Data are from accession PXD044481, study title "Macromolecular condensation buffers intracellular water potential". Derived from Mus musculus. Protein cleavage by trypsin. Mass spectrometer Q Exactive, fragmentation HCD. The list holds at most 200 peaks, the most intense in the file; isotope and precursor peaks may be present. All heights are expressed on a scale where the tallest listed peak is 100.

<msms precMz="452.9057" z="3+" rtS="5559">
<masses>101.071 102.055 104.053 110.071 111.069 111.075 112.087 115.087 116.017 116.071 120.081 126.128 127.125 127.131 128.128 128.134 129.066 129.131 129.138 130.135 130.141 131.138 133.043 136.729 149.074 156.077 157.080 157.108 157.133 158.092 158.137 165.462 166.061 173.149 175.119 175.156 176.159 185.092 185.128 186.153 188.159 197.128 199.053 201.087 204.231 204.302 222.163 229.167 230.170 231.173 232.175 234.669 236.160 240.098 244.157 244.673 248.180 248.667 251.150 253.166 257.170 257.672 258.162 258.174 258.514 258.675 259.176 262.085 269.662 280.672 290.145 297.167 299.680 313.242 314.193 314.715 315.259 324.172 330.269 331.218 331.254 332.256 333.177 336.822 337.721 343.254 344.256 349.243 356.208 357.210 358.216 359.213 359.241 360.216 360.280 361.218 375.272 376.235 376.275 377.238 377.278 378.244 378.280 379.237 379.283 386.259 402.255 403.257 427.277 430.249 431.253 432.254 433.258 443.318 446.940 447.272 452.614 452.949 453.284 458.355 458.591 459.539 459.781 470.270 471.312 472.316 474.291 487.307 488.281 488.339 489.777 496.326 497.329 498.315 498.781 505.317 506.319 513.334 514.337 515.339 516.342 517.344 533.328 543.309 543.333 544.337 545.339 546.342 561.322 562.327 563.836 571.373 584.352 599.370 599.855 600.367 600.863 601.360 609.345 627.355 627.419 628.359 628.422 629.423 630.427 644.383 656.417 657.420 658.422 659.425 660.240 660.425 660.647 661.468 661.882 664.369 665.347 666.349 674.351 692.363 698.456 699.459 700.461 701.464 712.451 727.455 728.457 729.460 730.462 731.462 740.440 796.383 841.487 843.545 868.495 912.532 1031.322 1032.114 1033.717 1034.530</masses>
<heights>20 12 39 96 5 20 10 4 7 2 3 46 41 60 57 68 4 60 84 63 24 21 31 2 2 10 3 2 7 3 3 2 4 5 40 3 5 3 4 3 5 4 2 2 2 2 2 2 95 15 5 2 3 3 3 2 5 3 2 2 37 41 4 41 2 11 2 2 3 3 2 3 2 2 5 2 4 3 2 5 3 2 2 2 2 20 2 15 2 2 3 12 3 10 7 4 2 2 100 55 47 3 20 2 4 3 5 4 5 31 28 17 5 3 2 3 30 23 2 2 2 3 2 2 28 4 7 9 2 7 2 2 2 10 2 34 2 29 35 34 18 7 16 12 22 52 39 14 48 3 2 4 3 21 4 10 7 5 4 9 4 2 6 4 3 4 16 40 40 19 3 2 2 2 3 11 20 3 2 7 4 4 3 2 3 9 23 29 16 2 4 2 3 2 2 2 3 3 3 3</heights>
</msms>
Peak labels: y1 +K[+229.1629] (376.275); y2 +E (505.317); y2++ (253.166); y3 +C[+57.0215] (665.347); y3++ (333.177); y4 +M (796.383); b1 +[+229.1629]-F (377.238); b2 +P (474.291); b3 +S (561.322); b4 +M (692.363); y2-H2O (487.307); y2-H2O++ (244.157); y3-H2O++ (324.172); b3-H2O (543.309); b4-H2O (674.351); a1 (349.243); a3 (533.328); a4 (664.369); immonium E (102.055); immonium M (104.053); immonium F (120.081); immonium C(cam) (133.043); intact tag (230.170); reporter ion (126.128); reporter ion (127.125); reporter ion (127.131); reporter ion (128.128); reporter ion (128.134); reporter ion (129.131); reporter ion (129.138); reporter ion (130.135); reporter ion (130.141); reporter ion (131.138); intact tag M+1 (231.173); intact tag M+2 (232.175); y1 M+1 (377.278); b1 M+1 (378.244); y1 M+2 (378.280); y1 M+3 (379.283); y2 M+1 (506.319); b3 M+1 (562.327); y3 M+1 (666.349)
Rank 1: [+229.1629]-FPSMC[+57.0215]EK[+229.1629] (0.99)
Calculated monoisotopic mass: 1355.6983 Da; Intensity explained: 45%; Cleavages seen: 6 of 6; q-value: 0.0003; Stretches of unproven order: none